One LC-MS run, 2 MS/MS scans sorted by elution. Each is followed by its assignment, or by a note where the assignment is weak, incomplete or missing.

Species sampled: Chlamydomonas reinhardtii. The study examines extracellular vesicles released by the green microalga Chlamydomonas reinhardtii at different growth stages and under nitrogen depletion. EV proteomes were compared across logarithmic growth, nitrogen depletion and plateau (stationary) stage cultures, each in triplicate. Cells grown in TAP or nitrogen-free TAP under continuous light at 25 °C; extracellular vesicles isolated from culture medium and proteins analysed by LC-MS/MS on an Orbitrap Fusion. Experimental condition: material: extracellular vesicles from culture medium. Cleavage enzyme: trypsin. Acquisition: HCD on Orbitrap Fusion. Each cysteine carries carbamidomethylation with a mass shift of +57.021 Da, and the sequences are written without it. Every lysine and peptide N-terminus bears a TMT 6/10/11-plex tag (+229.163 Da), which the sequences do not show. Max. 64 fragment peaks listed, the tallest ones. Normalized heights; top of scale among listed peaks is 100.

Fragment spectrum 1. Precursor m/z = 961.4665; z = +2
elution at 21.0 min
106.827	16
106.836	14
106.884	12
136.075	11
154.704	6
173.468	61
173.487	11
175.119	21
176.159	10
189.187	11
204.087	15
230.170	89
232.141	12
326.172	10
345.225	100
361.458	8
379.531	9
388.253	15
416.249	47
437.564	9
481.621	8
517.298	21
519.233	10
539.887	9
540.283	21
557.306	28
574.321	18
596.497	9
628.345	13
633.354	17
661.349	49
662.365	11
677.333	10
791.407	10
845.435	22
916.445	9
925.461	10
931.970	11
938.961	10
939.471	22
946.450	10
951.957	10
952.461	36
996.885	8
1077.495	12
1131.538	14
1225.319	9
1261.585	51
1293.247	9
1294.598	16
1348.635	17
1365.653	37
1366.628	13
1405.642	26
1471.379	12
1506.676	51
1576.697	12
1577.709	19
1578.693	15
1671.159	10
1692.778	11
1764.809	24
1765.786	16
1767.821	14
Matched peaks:
Imm-Y	136.075
y1	175.119
cleaved tag	230.170
y2	232.141
int PDL	326.172
y3	345.225
a1	388.253
b1	416.249
b2	517.298
y5-NH3	540.283
y5	557.306
b3	574.321
y6	628.345
a4	633.354
b4	661.349
y7	791.407
b6	845.435
p-H2O^2+	952.461
y10	1077.495
b9	1131.538
y12	1261.585
b10	1294.598
y13	1348.635
b11	1365.653
y14	1405.642
y15	1506.676
b13	1577.709
Call: WTGSPSNGN[Deamidated]YAPDLGR
Confidence: moderate
Alternatives: WTGSPSN[Deamidated]GNYAPDLGR, very low
Organism: Chlamydomonas reinhardtii; Measured neutral mass: 1920.918 Da

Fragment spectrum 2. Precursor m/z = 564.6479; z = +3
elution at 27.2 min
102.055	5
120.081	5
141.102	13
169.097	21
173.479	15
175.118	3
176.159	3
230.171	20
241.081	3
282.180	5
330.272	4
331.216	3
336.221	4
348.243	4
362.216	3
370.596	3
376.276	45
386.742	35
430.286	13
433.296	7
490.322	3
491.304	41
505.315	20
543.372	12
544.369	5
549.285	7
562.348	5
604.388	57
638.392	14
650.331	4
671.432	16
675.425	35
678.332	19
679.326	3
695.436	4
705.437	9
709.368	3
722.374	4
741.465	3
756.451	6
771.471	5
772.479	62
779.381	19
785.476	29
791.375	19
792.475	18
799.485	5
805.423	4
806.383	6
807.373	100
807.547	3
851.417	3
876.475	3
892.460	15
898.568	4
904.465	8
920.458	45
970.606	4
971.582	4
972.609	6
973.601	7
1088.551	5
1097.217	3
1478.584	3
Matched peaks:
Imm-E	102.055
int PA-CO	141.102
int PA	169.097
cleaved tag	230.171
int IPA	282.180
b1	331.216
y1	376.276
y5^2+	386.742
y2	491.304
b2	549.285
y3	604.388
a3	650.331
y4	675.425
b3	678.332
y5	772.479
a4	779.381
b4	807.373
a5	892.460
b5	920.458
b7	1088.551
Call: TW[Dioxidation]EEIPALDK
Confidence: high
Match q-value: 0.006; Organism: Escherichia coli; Measured neutral mass: 1690.922 Da